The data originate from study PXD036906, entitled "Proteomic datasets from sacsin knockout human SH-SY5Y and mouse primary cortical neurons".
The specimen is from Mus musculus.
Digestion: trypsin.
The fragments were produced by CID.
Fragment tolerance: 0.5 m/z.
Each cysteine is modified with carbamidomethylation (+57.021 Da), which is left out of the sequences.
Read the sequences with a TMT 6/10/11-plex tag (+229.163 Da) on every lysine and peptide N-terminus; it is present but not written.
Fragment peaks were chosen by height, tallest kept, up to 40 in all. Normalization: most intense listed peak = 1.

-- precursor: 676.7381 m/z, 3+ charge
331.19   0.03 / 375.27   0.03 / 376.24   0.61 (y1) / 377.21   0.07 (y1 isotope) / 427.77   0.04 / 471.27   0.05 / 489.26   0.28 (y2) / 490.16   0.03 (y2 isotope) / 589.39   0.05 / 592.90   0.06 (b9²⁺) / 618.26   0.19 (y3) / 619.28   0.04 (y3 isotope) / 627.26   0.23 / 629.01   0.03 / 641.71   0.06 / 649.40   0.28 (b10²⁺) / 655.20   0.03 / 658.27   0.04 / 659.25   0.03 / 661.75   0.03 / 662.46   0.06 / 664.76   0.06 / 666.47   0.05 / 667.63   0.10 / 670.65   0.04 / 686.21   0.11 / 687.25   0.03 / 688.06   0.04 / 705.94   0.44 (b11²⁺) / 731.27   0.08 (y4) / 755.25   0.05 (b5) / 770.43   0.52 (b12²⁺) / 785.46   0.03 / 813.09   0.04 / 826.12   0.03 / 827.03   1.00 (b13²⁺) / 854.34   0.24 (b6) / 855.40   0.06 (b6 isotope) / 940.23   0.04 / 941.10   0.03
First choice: SDPLLVSQDLLEIK, probability 0.99
Modified residues: only the fixed ones
Precursor error: +0.2 ppm
Intensity explained: 75%
Cleavages seen: 7 of 13
Precursor neutral mass: 2027.192 Da